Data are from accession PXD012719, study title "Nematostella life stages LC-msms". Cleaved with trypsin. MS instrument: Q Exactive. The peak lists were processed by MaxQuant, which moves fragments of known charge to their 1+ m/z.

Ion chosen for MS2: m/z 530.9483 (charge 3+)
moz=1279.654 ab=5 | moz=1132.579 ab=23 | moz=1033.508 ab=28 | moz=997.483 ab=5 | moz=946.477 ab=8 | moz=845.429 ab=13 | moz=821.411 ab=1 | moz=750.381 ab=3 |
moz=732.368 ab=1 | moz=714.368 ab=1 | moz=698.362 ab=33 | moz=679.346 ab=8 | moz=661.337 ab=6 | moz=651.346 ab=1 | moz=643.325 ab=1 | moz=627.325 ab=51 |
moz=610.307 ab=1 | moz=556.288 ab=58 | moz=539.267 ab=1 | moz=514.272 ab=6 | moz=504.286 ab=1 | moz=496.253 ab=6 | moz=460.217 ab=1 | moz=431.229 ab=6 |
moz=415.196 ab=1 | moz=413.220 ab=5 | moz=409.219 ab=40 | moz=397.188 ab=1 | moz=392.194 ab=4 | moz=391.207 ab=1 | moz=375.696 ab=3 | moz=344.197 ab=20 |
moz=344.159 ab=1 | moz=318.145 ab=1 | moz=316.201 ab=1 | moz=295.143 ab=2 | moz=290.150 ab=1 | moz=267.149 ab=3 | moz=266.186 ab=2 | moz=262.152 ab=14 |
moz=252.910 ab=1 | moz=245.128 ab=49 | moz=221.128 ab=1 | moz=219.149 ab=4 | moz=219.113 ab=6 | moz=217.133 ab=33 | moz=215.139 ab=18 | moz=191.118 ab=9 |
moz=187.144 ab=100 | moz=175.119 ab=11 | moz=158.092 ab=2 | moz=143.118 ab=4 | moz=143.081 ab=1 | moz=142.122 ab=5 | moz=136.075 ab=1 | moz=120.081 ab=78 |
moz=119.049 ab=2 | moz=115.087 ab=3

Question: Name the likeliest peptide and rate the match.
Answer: {"TIPFVSTFAAFFSR": "99%"}

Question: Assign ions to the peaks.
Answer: 175.119 [y1]; 262.152 [y2]; 409.219 [y3]; 556.288 [y4]; 627.325 [y5]; 698.362 [y6]; 845.429 [y7]; 946.477 [y8]; 1033.508 [y9]; 1132.579 [y10]; 1279.654 [y11]; 215.139 [b2]; 158.092 [y1-NH3]; 391.207 [y3-H2O]; 392.194 [y3-NH3]; 539.267 [y4-NH3]; 187.144 [a2]; 115.087 [internal AA-CO]; 143.081 [internal AA]; 191.118 [internal FA-CO]; 217.133 [internal PF-CO]; 219.113 [internal FA]; 245.128 [internal PF]; 267.149 [internal FF-CO]; 290.150 [internal FAA]; 295.143 [internal FF]; 344.197 [internal PFV]; 431.229 [internal PFVS]; 679.346 [internal PFVSTF]; 120.081 [F immonium]

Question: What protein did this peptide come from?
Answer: transketolase (NEMVEDRAFT_v1g162417, A7RT86), residues 386 to 399.